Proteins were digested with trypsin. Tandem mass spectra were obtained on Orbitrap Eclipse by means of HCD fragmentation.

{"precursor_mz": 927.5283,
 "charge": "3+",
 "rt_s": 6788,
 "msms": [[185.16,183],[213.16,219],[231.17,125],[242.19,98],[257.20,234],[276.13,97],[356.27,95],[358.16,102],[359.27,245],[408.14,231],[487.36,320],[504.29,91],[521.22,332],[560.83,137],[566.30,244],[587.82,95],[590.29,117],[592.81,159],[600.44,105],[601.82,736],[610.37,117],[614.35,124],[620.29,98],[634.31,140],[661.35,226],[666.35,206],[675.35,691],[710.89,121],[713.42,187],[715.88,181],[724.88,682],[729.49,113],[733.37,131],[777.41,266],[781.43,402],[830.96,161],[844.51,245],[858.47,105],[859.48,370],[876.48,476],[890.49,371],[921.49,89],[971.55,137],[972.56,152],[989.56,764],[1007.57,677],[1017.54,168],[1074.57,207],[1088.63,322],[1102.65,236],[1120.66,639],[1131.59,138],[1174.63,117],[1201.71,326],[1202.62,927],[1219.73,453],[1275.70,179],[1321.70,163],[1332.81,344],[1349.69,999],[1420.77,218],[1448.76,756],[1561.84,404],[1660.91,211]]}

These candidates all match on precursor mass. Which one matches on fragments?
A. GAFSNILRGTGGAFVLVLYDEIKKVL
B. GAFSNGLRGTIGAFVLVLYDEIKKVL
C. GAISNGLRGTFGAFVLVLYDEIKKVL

Answer: A
Matched b and y fragment ions: 31 for A, 28 for B and 27 for C.

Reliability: 99%
Matched peaks: 213.16 -> y2-H2O, 231.17 -> y2, 242.19 -> int(IK), 257.20 -> int(KK), 276.13 -> b3, 356.27 -> int(KKV), 358.16 -> int(DEI), 359.27 -> y3, 408.14 -> int(YDE), 487.36 -> y4, 504.29 -> y8²⁺, 521.22 -> int(LYDE), 560.83 -> y9²⁺, 566.30 -> b12²⁺, 590.29 -> b6, 592.81 -> b13-H2O²⁺, 600.44 -> y5, 601.82 -> b13²⁺, 610.37 -> y10²⁺, 666.35 -> b14-H2O²⁺, 675.35 -> b14²⁺, 715.88 -> b15-H2O²⁺, 724.88 -> b15²⁺, 729.49 -> y6, 781.43 -> b16²⁺, 830.96 -> b17²⁺, 844.51 -> y7, 859.48 -> b8, 989.56 -> y8-H2O, 1007.57 -> y8, 1017.54 -> b10, 1074.57 -> b11, 1102.65 -> y9-H2O, 1120.66 -> y9, 1131.59 -> b12, 1174.63 -> a13, 1201.71 -> y10-H2O, 1202.62 -> b13, 1219.73 -> y10, 1275.70 -> b24²⁺, 1321.70 -> a14, 1332.81 -> y11, 1349.69 -> b14, 1420.77 -> a15, 1448.76 -> b15, 1561.84 -> b16, 1660.91 -> b17